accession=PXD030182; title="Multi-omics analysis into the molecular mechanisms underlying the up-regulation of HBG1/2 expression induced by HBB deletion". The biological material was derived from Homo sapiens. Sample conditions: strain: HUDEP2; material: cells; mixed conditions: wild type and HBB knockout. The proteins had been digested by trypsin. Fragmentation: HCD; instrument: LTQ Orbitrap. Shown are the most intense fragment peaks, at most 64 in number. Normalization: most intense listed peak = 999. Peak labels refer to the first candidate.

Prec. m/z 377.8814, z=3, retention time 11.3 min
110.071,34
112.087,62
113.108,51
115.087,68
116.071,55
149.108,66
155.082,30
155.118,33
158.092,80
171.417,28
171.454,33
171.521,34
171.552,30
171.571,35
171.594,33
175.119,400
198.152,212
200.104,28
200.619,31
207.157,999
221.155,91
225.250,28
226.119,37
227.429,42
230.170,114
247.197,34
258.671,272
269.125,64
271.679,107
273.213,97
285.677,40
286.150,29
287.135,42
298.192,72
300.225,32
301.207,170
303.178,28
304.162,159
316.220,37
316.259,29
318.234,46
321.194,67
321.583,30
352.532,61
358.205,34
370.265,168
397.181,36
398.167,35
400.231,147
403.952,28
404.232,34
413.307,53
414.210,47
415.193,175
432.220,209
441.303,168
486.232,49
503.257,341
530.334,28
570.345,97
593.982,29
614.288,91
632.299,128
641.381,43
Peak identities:
175.119,y1
303.178,y2
400.231,y3
200.619,y3++
570.345,y5
285.677,y5++
641.381,y6
321.194,y6++
404.232,b2
158.092,y1-NH3
286.150,y2-NH3
112.087,imm R-NH3
230.170,cleaved tag
Interpretation: [+229.1629]-SSSAVAPQR, probability 0.65
Precursor neutral mass: 1130.622 Da